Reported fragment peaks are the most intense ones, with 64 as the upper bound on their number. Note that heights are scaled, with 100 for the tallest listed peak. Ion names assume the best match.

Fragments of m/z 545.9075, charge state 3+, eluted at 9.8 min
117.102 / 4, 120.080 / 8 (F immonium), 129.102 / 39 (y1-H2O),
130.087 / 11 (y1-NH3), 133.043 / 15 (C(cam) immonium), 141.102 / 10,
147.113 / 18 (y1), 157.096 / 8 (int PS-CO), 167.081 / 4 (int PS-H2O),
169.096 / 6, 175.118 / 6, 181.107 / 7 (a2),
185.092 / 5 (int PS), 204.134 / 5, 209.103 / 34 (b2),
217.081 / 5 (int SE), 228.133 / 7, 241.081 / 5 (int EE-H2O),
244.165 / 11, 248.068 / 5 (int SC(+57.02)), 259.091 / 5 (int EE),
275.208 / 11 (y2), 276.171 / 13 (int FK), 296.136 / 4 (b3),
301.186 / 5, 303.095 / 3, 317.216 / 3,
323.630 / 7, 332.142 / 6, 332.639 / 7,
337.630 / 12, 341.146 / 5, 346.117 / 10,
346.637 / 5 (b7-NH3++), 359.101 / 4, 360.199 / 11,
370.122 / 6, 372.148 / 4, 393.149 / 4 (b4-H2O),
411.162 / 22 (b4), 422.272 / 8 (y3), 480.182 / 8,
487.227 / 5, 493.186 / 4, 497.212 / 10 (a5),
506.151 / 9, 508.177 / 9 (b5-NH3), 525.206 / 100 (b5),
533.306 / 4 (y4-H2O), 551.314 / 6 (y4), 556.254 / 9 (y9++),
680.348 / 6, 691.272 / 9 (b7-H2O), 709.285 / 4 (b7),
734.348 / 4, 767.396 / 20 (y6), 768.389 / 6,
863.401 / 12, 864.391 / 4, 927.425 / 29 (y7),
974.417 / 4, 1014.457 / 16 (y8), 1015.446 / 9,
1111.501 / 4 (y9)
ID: HASDNPSC(+57.02)SEEFKK
Confidence in the match: firm
Monoisotopic mass: 1634.6995 Da
Mass error: +0.7 ppm
Explained intensity: 69%
Bonds covered: 11 of 13
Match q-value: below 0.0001
Observed mass: 1634.701 Da
Stretches of unproven order: H1-A2, S9-E10

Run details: The proteins had been digested by trypsin. Fragmentation by HCD.